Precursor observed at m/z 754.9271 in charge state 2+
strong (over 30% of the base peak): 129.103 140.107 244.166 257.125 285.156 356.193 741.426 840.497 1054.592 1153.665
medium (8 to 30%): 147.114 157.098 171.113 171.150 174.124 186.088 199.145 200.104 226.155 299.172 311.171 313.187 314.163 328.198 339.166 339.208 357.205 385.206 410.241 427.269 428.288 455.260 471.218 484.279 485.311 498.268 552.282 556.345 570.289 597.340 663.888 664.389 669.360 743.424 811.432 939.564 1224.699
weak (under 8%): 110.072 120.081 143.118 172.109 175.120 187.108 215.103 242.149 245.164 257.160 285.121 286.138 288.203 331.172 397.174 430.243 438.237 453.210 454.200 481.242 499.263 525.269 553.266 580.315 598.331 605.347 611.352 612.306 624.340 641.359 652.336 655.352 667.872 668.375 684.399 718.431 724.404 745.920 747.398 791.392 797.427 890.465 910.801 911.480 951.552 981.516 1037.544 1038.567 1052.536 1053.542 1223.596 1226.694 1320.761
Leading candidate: VGQAVDVVGQAGK[Propionyl]PK - fairly high
Modifications: propionylation on K13
Molecular formula: C66H113N19O21
Theoretical neutral mass: 1507.8358 Da
Intensity explained: 71%
Source protein: 26S proteasome non-ATPase regulatory subunit 2 (PSMD2, Q13200)
Observed mass: 1507.840 Da
Stretches of unproven order: V1-G2
Annotation:
- 147.114: y(1)
- 244.166: y(2)
- 428.288: y(3)
- 485.311: y(4)
- 556.345: y(5)
- 684.399: y(6)
- 741.426: y(7)
- 840.497: y(8)
- 939.564: y(9)
- 1054.592: y(10)
- 1153.665: y(11)
- 1224.699: y(12)
- 157.098: b(2)
- 285.156: b(3)
- 356.193: b(4)
- 455.260: b(5)
- 570.289: b(6)
- 669.360: b(7)
- 226.155: y(2)-H2O
- 724.404: y(7)-NH3
- 667.872: y(13)-H2O^2+
- 668.375: y(13)-NH3^2+
- 339.166: b(4)-NH3
- 438.237: b(5)-NH3
- 552.282: b(6)-H2O
- 553.266: b(6)-NH3
- 652.336: b(7)-NH3
- 624.340: b(13)-H2O^2+
- 129.103: a(2)
- 257.160: a(3)
- 328.198: a(4)
- 427.269: a(5)
- 641.359: a(7)
- 745.920: p-H2O^2+
- 143.118: int AV-CO
- 171.113: int AV
- 171.150: int VV-CO
- 172.109: int QA-CO
- 186.088: int GQ
- 187.108: int VD-CO
- 199.145: int VV
- 200.104: int QA
- 215.103: int VD
- 242.149: int GK[Propionyl]
- 257.125: int GQA
- 286.138: int AVD
- 299.172: int QAV
- 313.187: int AGK[Propionyl]
- 385.206: int AVDV
- 410.241: int AGK[Propionyl]P

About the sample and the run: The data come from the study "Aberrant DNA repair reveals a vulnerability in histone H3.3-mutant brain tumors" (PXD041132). The biological source of the sample is Homo sapiens. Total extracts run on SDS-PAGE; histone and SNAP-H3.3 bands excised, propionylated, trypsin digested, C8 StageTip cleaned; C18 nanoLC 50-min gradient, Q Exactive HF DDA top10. Proteins were subjected to digestion with trypsin. The peptide ions were fragmented by HCD; the mass spectrometer was Q Exactive HF.